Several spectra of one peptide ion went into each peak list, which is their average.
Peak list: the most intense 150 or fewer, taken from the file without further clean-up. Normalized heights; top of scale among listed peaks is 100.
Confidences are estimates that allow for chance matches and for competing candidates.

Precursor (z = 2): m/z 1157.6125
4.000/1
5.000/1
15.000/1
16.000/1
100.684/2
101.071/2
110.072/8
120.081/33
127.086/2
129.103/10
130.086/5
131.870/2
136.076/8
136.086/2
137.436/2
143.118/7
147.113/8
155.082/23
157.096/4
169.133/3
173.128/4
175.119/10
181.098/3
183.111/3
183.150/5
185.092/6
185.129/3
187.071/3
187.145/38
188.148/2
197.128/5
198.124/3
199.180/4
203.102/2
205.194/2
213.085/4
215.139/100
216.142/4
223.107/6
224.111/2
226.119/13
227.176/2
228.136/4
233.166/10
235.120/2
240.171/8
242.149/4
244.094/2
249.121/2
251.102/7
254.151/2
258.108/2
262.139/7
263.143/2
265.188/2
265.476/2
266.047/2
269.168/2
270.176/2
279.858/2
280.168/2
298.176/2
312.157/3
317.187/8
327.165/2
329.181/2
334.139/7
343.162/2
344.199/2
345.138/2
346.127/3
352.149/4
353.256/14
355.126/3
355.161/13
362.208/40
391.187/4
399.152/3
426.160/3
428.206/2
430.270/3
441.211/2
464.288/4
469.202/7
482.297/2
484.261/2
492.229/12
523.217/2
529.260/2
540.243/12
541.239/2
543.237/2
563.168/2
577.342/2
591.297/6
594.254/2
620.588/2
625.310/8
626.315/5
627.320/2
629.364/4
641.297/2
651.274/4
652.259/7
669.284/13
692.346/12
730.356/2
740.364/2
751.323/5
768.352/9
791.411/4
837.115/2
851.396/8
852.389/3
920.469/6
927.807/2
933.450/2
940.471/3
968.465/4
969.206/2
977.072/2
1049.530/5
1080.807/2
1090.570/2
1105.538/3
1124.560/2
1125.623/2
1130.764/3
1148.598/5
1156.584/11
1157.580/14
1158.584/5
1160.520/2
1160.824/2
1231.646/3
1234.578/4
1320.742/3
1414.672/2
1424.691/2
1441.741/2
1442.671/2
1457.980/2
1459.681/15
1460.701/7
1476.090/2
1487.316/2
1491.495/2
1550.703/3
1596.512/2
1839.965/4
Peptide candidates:
- TLFIPGLLPQENAEVTVTEDK (confidence 99%)
Chemical formula: C104H168N24O35 | Share of listed intensity explained: 54% | Taxon: Escherichia coli
Assignments:
  101.07 Q immonium
  120.08 F immonium
  127.09 internal-PG-CO
  129.10 y1-H2O
  130.09 y1-NH3
  147.11 y1
  155.08 internal-PG
  187.15 a2
  188.15 a2 isotope
  197.13 b2-H2O
  198.12 internal-PQ-CO
  199.18 internal-LL-CO
  215.14 b2
  216.14 b2 isotope
  226.12 internal-PQ
  227.18 internal-LL
  244.09 internal-EN
  258.11 internal-QE
  262.14 y2
  263.14 y2 isotope
  344.20 b3-H2O
  346.13 internal-TED
  355.16 internal-PQE
  362.21 b3
  391.19 y3
  469.20 internal-PQEN
  492.23 y4
  540.24 internal-PQENA
  541.24 internal-PQENA isotope
  591.30 y5
  629.36 b6
  669.28 internal-PQENAE
  692.35 y6
  730.36 y13++
  791.41 y7
  920.47 y8
  1105.54 y10
  1148.60 prec-H2O++
  1234.58 y11
  1442.67 y13-NH3
  1459.68 y13
  1460.70 y13 isotope
  1839.97 y17

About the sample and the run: Sampled organism(s): Escherichia coli. The experiment used HCD for fragmentation.